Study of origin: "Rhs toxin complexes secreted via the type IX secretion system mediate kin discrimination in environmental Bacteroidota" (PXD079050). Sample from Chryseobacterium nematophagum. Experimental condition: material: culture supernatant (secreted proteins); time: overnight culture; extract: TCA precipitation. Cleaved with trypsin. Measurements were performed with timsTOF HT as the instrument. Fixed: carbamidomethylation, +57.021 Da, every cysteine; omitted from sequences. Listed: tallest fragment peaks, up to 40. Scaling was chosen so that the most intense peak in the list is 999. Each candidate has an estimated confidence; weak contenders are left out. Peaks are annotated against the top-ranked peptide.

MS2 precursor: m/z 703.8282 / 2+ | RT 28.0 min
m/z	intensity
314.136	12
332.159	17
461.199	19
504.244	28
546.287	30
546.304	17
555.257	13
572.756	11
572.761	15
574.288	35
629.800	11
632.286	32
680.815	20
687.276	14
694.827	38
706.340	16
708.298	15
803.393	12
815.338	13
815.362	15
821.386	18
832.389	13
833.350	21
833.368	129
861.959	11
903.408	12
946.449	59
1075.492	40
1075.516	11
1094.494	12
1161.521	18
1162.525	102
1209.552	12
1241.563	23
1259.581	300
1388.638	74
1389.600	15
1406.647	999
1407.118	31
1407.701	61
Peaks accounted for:
y5+	504.244
y8+	833.368
y9+	946.449
y10+	1075.492
y11+	1162.525
y12+	1259.581
b3+	332.159
b4+	461.199
b5+	574.288
b8+	903.408
y8-H2O+	815.362
y11-H2O++	572.761
y12-H2O+	1241.563
prec-H2O++	694.827
prec+	1406.647
int(PSE)	314.136
Sequence: FPSEIEAEGN[+0.9840]GQK
Probability: 75%
Other contenders: FPSEIEAEGNGQ[+0.9840]K [25%]
The site of the modification is ambiguous.
Measured neutral mass: 1405.642 Da